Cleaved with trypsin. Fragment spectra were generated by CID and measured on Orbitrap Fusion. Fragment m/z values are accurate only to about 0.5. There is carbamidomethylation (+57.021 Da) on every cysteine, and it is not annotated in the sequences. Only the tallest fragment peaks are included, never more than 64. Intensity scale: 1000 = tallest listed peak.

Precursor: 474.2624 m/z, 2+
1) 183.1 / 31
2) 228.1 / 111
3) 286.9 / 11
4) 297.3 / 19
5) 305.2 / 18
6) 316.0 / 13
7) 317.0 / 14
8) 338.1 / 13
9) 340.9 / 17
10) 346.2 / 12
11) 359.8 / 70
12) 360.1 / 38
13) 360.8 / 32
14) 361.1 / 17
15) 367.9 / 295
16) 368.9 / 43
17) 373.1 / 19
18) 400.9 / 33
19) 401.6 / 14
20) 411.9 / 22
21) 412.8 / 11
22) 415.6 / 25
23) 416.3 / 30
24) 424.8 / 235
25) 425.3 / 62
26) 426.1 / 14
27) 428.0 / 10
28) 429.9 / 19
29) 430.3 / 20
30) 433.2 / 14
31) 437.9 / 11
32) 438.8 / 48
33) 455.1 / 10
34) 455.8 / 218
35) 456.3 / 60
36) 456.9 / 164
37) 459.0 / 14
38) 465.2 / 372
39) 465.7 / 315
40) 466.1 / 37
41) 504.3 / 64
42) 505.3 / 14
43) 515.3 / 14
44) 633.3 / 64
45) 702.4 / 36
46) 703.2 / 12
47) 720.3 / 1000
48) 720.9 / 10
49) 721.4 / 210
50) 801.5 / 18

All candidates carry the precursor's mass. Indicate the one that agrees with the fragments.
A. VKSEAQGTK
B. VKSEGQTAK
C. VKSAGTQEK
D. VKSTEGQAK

A, peptide VKSEAQGTK. Totals of matched b and y ions: 12 for A, 9 for B, 9 for C and 10 for D.

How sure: firm, 99%
Interpreted peaks: 504.3 y5, 633.3 y6, 720.3 y7, 424.8 y8++, 228.1 b2, 702.4 y7-H2O, 465.2 parent-H2O++, 505.3 y5 13C, 703.2 y7-H2O 13C